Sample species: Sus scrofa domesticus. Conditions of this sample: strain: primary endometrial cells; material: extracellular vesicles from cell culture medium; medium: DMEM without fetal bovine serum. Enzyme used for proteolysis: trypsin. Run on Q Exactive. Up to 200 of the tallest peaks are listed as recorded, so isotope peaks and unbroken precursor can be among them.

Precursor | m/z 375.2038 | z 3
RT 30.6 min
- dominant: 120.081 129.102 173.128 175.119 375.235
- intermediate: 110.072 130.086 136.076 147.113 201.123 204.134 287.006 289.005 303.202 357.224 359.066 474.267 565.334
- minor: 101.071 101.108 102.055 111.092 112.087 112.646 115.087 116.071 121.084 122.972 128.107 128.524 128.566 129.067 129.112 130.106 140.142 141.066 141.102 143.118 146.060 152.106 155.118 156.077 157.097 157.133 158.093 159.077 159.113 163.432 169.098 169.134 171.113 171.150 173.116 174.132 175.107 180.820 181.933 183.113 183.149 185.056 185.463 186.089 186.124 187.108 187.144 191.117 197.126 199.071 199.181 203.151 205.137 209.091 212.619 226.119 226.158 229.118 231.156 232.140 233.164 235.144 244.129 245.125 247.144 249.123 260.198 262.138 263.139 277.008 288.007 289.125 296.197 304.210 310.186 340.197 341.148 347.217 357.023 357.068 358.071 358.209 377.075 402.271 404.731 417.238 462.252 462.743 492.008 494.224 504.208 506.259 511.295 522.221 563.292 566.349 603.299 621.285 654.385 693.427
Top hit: SLDDKYVVGK
Conf.: confident
Calculated monoisotopic mass: 1122.5921 Da; Precursor mass error: -2.2 ppm; Share of listed intensity explained: 38%; Cleavages seen: 8 of 9; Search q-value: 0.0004
Assigned peaks: 129.10 -> y1-H2O, 173.13 -> a2, 147.11 -> y1, 204.13 -> y2, 130.09 -> y1-NH3, 201.12 -> b2, 303.20 -> y3, 136.08 -> Y immonium, 565.33 -> y5, 183.11 -> b2-H2O, 186.12 -> y2-H2O, 402.27 -> y4, 174.13 -> a2 13C, 522.22 -> int(DDKY), 404.73 -> y7^2+, 187.11 -> y2-NH3, 347.22 -> y6^2+, 101.11 -> K immonium, 506.26 -> int(DKYV), 205.14 -> y2 13C, 693.43 -> y6, 130.11 -> y1-H2O 13C, 152.11 -> y3^2+